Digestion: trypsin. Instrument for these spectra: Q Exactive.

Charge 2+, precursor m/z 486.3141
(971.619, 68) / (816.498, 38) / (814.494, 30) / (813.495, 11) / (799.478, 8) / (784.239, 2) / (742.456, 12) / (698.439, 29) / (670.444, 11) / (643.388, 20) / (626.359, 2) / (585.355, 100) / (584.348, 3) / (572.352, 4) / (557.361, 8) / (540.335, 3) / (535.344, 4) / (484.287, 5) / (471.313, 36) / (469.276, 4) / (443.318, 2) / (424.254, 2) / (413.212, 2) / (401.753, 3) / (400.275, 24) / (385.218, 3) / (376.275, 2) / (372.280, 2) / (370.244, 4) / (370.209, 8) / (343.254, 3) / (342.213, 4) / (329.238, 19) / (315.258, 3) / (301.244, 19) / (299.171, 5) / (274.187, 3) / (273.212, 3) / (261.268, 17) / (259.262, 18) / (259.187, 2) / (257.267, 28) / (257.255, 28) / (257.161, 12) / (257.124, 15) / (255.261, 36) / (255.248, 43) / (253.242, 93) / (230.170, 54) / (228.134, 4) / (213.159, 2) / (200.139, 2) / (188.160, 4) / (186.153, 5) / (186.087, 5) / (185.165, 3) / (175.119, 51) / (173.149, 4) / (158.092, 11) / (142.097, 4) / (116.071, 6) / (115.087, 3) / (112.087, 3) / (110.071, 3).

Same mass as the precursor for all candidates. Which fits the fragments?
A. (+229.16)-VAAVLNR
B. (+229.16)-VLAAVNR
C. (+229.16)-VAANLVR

C fits best.

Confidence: almost certain, 99%
Assigned peaks: R-NH3 immonium at 112.087; y1-NH3 at 158.092; y1 at 175.119; intact tag at 230.170; internal AAN at 257.124; y2-NH3 at 257.161; y2 at 274.187; internal ANL at 299.171; a1 at 301.244; b1 at 329.238; internal AANL at 370.209; y3-NH3 at 370.244; a2 at 372.280; b2 at 400.275; a3 at 443.318; b3 at 471.313; y4-NH3 at 484.287; a4 at 557.361; y5 at 572.352; b4 at 585.355; y6-NH3 at 626.359; y6 at 643.388; a5 at 670.444; b5 at 698.439; precursor at 971.619